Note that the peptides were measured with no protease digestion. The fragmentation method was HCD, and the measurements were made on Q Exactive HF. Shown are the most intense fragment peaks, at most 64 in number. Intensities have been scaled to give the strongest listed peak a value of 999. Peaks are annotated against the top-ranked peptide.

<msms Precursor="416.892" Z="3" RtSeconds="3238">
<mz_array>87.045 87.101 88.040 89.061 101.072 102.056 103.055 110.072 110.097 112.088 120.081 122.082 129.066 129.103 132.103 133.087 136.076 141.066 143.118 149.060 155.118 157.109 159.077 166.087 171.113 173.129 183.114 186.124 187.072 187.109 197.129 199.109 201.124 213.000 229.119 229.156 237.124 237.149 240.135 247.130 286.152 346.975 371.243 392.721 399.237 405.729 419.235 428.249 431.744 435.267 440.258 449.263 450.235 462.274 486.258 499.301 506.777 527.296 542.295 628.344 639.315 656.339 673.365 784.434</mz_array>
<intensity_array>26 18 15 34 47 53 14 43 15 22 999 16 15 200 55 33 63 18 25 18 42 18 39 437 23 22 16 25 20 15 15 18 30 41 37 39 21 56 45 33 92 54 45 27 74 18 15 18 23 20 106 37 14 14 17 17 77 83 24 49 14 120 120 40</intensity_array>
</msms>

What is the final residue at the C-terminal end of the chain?
That is phenylalanine (F).

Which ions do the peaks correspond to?
immonium D at 88.040; immonium Q at 101.072; immonium E at 102.056; immonium R-NH3 at 112.088; immonium F at 120.081; internal DA-CO at 159.077; y(1) at 166.087; internal DA at 187.072; internal LD-CO at 201.124; internal LD at 229.119; y(2) at 237.124; b(2) at 286.152; a(3) at 371.243; b(6) 2+ at 392.721; b(3) at 399.237; internal KLDA at 428.249; b(7)-H2O 2+ at 440.258; b(7) 2+ at 449.263; internal EKLD at 486.258; a(4) at 499.301; b(8) 2+ at 506.777; b(4) at 527.296; b(9) 2+ at 542.295; a(5) at 628.344; b(5)-NH3 at 639.315; b(5) at 656.339; b(6) at 784.434

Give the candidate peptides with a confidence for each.
REIQEKLDAF
Chance of being right: 0.99